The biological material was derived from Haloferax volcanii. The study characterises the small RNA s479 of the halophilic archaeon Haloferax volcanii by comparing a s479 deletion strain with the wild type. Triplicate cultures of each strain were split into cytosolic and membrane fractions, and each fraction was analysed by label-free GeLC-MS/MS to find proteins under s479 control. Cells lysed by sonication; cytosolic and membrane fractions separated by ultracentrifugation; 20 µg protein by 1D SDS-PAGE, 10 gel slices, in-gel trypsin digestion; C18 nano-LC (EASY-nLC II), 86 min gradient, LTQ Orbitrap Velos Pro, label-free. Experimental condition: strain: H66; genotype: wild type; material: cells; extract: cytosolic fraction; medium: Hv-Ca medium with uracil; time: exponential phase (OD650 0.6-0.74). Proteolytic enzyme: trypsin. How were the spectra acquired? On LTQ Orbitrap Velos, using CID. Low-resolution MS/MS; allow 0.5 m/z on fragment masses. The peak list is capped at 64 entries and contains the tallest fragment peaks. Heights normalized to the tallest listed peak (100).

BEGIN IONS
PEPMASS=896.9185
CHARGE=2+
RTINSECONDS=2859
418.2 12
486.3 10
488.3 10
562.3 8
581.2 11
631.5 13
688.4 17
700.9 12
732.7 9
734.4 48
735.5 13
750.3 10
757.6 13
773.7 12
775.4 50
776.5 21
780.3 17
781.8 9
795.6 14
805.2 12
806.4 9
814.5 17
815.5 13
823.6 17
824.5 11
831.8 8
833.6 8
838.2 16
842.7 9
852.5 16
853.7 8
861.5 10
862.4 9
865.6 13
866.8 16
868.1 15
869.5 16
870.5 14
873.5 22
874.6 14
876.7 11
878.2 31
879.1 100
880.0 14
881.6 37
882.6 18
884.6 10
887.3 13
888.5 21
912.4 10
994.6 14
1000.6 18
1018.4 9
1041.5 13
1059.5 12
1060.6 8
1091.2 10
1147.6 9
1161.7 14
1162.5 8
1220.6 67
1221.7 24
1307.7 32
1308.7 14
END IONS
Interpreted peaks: 1220.6 is y11 | 734.4 is y7 | 881.6 is y8 | 1307.7 is y12 | 1221.7 is y11 M+1 | 882.6 is y8 M+1 | 994.6 is y9 | 1308.7 is y12 M+1 | 735.5 is y7 M+1 | 1041.5 is b10-H2O | 1059.5 is b10 | 486.3 is b5 | 488.3 is y4-NH3 | 562.3 is y5 | 1060.6 is b10 M+1
Top hit: IAN[Deamidated]GESPELFGDGTQTR, fairly confident, 85%; alternatively none of these, doubtful, 15%
Elemental formula: C75H117N21O30
Calculated mass: 1791.8275 Da
Intensity explained: 30%
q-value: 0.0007
Neutral mass: 1791.822 Da
Order not shown by the fragments: I1-E5, P7-E8, G11-D12, G13-R17